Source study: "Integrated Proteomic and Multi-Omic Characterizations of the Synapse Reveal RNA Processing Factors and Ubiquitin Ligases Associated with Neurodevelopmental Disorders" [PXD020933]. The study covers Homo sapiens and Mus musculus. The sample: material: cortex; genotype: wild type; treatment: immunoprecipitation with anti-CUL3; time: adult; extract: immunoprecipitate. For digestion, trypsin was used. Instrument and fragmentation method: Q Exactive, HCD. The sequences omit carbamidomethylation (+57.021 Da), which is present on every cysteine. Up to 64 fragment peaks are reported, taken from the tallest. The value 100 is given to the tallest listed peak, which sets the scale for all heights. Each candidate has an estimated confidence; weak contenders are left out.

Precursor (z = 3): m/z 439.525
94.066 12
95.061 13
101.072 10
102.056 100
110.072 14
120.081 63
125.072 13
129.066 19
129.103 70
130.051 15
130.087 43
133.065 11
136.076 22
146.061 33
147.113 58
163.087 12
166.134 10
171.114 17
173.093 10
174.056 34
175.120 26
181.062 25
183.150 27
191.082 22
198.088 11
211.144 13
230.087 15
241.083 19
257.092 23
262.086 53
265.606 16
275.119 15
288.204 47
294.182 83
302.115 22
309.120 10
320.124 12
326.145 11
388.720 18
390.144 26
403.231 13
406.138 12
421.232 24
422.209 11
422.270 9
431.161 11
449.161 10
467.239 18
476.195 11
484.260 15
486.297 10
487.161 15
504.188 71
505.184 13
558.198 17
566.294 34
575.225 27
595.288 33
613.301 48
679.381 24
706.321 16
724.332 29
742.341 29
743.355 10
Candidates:
- NM[+15.9949]QNAEEW[+3.9949]FK [90%]
Molecular formula: C56H81N15O20S
Monoisotopic mass: 1315.5503 Da
Backbone bonds with an ion: 8 of 9
Order not fixed by the main ion series: N1-M2
Peak labels:
m/z 102.056: imm. E
m/z 294.182: y2
m/z 504.188: b4
m/z 129.103: y1-H2O
m/z 120.081: imm. F
m/z 147.113: y1
m/z 262.086: b2
m/z 613.301: y4
m/z 130.087: y1-NH3
m/z 595.288: y4-H2O
m/z 724.332: y5-H2O
m/z 742.341: y5
m/z 575.225: b5
m/z 390.144: b3
m/z 558.198: b5-NH3
m/z 484.260: y3
m/z 487.161: b4-NH3
m/z 198.088: b2-CH4SO
m/z 326.145: b3-CH4SO
m/z 476.195: a4
m/z 101.072: imm. Q